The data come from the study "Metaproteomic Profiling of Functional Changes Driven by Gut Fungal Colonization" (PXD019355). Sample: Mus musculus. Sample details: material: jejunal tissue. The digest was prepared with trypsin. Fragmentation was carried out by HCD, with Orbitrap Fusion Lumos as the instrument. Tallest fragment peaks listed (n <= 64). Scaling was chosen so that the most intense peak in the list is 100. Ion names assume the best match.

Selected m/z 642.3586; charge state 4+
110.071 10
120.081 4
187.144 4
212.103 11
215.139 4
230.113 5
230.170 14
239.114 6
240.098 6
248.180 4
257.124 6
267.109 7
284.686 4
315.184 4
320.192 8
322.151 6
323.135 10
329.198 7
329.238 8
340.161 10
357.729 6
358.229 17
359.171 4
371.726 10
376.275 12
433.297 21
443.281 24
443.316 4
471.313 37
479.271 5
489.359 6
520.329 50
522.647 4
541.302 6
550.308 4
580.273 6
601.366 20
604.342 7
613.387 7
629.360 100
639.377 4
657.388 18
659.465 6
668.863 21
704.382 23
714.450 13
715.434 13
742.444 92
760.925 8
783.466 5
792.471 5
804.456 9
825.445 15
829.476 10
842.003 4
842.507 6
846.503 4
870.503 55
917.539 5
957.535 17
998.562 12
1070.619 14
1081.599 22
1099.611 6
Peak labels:
* 376.275 = y1
* 433.297 = y2
* 520.329 = y3
* 657.388 = y4
* 329.198 = y4++
* 804.456 = y5
* 917.539 = y6
* 358.229 = b1
* 471.313 = b2
* 715.434 = b4
* 829.476 = b5
* 957.535 = b6
* 1070.619 = b7
* 604.342 = b8++
* 668.863 = b9++
* 704.382 = b10++
* 760.925 = b11++
* 825.445 = b12++
* 639.377 = y4-H2O
* 320.192 = y4-H2O++
* 443.316 = a2
* 359.171 = int PFN
* 110.071 = imm. H
* 120.081 = imm. F
* 230.170 = intact tag
Proposed peptide: [TMT6plex]-QLPFNQLHEALELFHSGK[TMT6plex] (0.99)
Mods: a TMT 6/10/11-plex tag on the N-terminus and a TMT 6/10/11-plex tag on K18 | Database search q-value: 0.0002 | Source protein: Alcohol dehydrogenase 6A (class V) (Adh6a, E9Q5Z6) | Residues: 350-367 | Observed mass: 2565.405 Da | Specificity: one end was not made by the enzyme | Stretches of unproven order: P3-F4